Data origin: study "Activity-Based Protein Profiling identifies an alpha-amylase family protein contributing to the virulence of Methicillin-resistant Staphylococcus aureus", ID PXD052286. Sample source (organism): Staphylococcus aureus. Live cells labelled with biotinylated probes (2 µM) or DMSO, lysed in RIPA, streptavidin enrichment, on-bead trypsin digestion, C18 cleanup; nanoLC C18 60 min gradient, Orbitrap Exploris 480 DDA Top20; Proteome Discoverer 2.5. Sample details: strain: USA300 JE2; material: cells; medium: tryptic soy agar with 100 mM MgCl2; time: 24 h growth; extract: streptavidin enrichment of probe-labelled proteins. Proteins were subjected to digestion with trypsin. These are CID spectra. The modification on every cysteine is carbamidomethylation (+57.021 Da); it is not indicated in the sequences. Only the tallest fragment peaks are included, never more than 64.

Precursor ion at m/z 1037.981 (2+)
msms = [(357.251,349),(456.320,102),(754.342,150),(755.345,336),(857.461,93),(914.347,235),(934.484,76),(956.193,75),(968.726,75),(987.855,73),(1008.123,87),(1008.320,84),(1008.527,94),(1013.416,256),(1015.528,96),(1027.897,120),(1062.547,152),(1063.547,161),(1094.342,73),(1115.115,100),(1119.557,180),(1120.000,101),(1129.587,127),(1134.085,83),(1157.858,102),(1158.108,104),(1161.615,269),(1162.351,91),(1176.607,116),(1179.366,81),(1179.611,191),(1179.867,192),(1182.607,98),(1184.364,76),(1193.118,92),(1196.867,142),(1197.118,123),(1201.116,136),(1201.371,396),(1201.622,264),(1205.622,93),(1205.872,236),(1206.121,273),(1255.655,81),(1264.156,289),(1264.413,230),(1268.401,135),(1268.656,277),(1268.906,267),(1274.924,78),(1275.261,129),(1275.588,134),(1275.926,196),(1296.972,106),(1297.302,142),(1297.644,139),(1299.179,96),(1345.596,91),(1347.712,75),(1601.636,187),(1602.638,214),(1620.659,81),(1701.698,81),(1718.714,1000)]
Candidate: (pyro)-QQMDQNWVQDDTFVPLK [90%]
Mods: cyclisation to pyroglutamate on the N-terminus
Chemical formula: C92H135N23O30S
Backbone bonds with an ion: 5 of 16
Observed mass: 2073.947 Da
Order not shown by the fragments: Q1-W7, D10-F13, P15-K17
Fragment ions: 357.251 is y3; 456.320 is y4; 914.347 is b7; 934.484 is y8; 1013.416 is b8; 1062.547 is y9; 1063.547 is y9 isotope; 1161.615 is y10; 1601.636 is b13-H2O; 1602.638 is b13-H2O isotope; 1701.698 is b14-NH3; 1718.714 is b14